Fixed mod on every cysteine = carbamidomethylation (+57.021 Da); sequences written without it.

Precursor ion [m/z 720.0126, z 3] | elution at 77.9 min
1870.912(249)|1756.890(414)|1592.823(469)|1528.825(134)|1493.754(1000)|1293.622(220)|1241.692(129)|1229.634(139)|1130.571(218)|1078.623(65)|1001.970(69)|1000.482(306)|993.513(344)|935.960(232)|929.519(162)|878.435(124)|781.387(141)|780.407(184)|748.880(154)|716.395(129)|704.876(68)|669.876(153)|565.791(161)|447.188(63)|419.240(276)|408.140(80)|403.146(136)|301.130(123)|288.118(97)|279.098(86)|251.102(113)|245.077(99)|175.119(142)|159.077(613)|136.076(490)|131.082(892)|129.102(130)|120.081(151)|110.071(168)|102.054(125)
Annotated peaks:
175.119 y1+
419.240 y3+
780.407 y6+
993.513 y8+
1130.571 y9+
565.791 y9++
1493.754 y12+
1592.823 y13+
1870.912 y15+
935.960 y15++
1000.482 y16++
159.077 b2+
288.118 b3+
403.146 b4+
929.519 y8-CH4SO+
1229.634 y10-CH4SO+
1528.825 y13-CH4SO+
131.082 a2+
245.077 int. ED
251.102 int. DY-CO
279.098 int. DY
301.130 int. YH
408.140 int. EDY
102.054 immonium E
110.071 immonium H
120.081 immonium F
136.076 immonium Y
Suggested sequence: SAEDYVSIYHNVTM[Oxidation]LPFR, firm, 99%
Modifications: oxidation on M14; Molecular formula: C97H144N24O30S; Calculated monoisotopic mass: 2157.0201 Da; Mass error: -1.9 ppm; Intensity explained: 79%; Bond coverage: 10 of 17; Organism: Drosophila melanogaster; Order not fixed by the main ion series: S1-A2, S7-Y9, N11-V12, T13-L15, P16-F17

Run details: Sample: Drosophila melanogaster. Experimental condition: strain: w1118; material: sperm from seminal vesicles; time: 7 days old; medium: cornmeal medium. Proteins were proteolysed with trypsin. Source instrument: Q Exactive.